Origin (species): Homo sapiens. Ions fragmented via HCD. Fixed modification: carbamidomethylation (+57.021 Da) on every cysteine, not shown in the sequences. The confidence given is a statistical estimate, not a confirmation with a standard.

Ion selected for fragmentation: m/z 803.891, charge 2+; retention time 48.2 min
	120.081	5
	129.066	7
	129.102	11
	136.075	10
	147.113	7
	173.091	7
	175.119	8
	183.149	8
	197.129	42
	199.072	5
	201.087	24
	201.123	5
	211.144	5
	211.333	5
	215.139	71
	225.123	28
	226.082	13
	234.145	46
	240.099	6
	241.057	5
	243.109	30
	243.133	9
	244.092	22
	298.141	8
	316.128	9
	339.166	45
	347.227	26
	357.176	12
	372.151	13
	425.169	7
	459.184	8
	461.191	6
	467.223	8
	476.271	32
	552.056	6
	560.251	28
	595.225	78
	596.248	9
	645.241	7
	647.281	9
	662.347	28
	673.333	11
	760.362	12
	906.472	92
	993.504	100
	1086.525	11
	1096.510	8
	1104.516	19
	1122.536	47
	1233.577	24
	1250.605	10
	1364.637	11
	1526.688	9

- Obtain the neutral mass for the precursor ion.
  From (m/z − 1.00728) × 2 we get 1605.767 Da.

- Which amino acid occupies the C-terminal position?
  Lysine, K.

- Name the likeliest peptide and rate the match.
  EINQQ[Deamidated]SPFWEISK
Assignment confidence: 99%

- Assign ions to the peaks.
  120.081 -> immonium F | 129.102 -> y_1-H2O | 147.113 -> y_1 | 201.123 -> IS internal | 215.139 -> a_2 | 225.123 -> b_2-H2O | 234.145 -> y_2 | 243.109 -> NQ internal | 243.133 -> b_2 | 316.128 -> WE internal | 339.166 -> b_3-H2O | 347.227 -> y_3 | 357.176 -> b_3 | 372.151 -> NQQ[Deamidated] internal | 459.184 -> NQQ[Deamidated]S internal | 467.223 -> b_4-H2O | 476.271 -> y_4 | 560.251 -> PFWE internal | 662.347 -> y_5 | 673.333 -> PFWEI internal | 760.362 -> PFWEIS internal | 906.472 -> y_7 | 993.504 -> y_8 | 1122.536 -> y_9 | 1233.577 -> y_10-NH3 | 1250.605 -> y_10 | 1364.637 -> y_11

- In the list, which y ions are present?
  y1, y2, y3, y4, y5, y7, y8, y9, y10 and y11.

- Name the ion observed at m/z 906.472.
  The peak at m/z 906.472 is y_7: the last 7 residues (PFWEISK), charge 1+.

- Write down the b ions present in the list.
  b2 and b3.

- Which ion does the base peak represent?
  The identity of the m/z 993.504 peak is y_8: the last 8 residues (SPFWEISK), charge 1+.